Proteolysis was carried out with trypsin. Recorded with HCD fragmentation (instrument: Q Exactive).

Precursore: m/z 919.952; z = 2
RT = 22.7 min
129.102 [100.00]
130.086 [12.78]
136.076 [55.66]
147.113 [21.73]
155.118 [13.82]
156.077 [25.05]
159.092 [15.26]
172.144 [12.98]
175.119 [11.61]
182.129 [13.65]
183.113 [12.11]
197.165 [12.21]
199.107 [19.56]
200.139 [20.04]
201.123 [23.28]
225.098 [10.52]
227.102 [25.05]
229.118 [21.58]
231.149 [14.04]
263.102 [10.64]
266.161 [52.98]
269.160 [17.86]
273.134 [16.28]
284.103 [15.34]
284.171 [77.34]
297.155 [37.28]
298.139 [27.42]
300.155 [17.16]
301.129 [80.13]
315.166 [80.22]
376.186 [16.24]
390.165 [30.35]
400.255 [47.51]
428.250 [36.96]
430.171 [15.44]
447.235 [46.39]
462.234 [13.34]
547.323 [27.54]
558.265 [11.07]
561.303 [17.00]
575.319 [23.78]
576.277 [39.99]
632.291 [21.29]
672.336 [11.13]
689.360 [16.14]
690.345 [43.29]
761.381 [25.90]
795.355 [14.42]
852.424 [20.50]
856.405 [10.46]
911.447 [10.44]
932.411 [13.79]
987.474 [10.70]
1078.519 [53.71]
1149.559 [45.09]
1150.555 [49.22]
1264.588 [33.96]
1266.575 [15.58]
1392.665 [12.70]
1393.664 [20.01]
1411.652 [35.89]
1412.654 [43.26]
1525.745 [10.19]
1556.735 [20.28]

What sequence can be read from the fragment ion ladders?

For precursor m/z 919.952 and charge 2+: neutral mass 1837.889 Da.

y ions in order from the C-terminus, measured from water plus a proton (19.018):
y1 147.113: +128.095 = K
y2 284.171: +137.058 = H
y3 447.235: +163.064 = Y
y4 576.277: +129.042 = E
y5 689.360: +113.083 = L/I
y6 852.424: +163.064 = Y
y8 1078.519: +226.095 = maybe E + P; order not shown
y9 1149.559: +71.040 = A
y10 1264.588: +115.029 = D
y11 1411.652: +147.064 = F
What remains between the final y ion and the whole peptide (MH+)? 427.24 = a gap, left open

Start at 1.007 (a proton) and follow the b series from the N-terminus:
b2 200.139: +199.132 = maybe A + K; order not shown
b3 315.166: +115.027 = D
b4 428.250: +113.084 = L/I
b5 575.319: +147.069 = F
b6 690.345: +115.026 = D
b7 761.381: +71.036 = A
b9 987.474: +226.093 = maybe E + P; order not shown
b ion 1392.665: +405.191 = a gap, left open
Delta mass, final b ion to full peptide (MH+ minus water): 428.22 = a gap, left open

These singly charged ions give only part of the sequence: [gap 199.132]DLFDA[gap 226.093]YLEYHK. Read L as L or I.

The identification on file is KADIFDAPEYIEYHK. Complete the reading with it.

KA weighs 199.132, for the gap of 199.132.
PE weighs 226.095, for the gap of 226.093.
Its calculated mass is 1837.889 Da, and the precursor gives 1837.889.

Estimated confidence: 99%
Peak annotations: {"y1-H2O": 129.102, "b3": 315.166, "int YH": 301.129, "y2": 284.171, "immonium Y": 136.076, "y8": 1078.519, "y2-H2O": 266.161, "y9 isotope": 1150.555, "a4": 400.255, "y3": 447.235, "y9": 1149.559, "b6": 690.345, "y11 isotope": 1412.654, "y4": 576.277, "b3-H2O": 297.155, "b4": 428.250, "y11": 1411.652, "y10": 1264.588, "int PEY": 390.165, "a5": 547.323, "b3-NH3": 298.139, "b7": 761.381, "int PE": 227.102, "b5": 575.319, "int DI-CO": 201.123, "y1": 147.113, "int DI": 229.118, "int PEYIE": 632.291, "y6": 852.424, "b2": 200.139, "b12 isotope": 1393.664, "int PE-CO": 199.107, "int ADI": 300.155, "int YH-CO": 273.134, "int DIF": 376.186, "y5": 689.360, "int EYH": 430.171, "int PEYIEY": 795.355, "b2-H2O": 182.129, "a2": 172.144, "y1-NH3": 130.086, "b12": 1392.665, "b2-NH3": 183.113, "b6-H2O": 672.336, "y4-H2O": 558.265, "b9": 987.474, "int FD": 263.102}